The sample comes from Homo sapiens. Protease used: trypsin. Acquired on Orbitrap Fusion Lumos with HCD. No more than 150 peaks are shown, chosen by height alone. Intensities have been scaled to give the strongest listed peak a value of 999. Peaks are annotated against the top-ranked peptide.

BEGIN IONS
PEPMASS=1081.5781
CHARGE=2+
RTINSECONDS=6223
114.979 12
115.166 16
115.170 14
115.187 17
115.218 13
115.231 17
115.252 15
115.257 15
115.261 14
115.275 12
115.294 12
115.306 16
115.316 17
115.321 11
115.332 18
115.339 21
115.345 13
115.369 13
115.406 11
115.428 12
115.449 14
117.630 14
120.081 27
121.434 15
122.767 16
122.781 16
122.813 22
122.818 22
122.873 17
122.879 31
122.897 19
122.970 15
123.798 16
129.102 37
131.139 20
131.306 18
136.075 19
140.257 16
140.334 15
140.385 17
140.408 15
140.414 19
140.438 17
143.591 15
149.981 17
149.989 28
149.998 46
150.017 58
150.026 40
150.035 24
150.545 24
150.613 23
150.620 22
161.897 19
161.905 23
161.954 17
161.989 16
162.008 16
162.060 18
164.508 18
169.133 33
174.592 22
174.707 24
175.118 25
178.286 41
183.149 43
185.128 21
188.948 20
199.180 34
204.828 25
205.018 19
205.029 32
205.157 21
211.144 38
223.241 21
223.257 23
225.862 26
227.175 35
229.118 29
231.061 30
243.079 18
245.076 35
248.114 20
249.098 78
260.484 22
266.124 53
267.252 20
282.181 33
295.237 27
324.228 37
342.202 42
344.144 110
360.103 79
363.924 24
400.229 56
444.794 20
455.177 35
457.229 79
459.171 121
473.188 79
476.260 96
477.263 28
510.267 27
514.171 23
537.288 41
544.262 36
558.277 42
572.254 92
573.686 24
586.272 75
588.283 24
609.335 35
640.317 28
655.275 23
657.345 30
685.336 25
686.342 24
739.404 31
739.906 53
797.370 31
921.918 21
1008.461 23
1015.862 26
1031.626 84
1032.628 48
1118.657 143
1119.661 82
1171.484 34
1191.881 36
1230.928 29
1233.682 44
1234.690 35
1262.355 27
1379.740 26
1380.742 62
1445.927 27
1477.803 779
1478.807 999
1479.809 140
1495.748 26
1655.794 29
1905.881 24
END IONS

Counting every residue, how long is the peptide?
Length: 19 residues.

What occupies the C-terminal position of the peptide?
It is arginine (R).

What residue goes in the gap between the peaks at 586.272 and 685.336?
The separation is 99.064, consistent with valine (V) at residue mass 99.068.

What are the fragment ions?
1478.81: y_13 13C, 1477.80: y_13, 1118.66: y_10, 1479.81: y_13 13C2, 459.17: int. DDEV, 344.14: int. LDD, 1031.63: y_9, 1119.66: y_10 13C, 473.19: int. LDDE, 457.23: b_4, 360.10: int. DDE, 586.27: b_5, 1380.74: y_12, 739.91: y_13^2 13C, 1032.63: y_9 13C, 1233.68: y_11, 558.28: a_5, 342.20: b_3, 324.23: int. PLL, 227.18: b_2, 1234.69: y_11 13C, 609.34: y_5, 199.18: a_2, 739.40: y_13^2, 657.35: a_6, 510.27: y_4, 120.08: Imm-F, 175.12: y_1, 685.34: b_6, 136.08: Imm-Y

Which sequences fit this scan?
LLDDEVPFDSPLLVVYATR (very strong)

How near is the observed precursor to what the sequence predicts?
m/z calculated: 1081.5726. Resulting error: +5.1 ppm.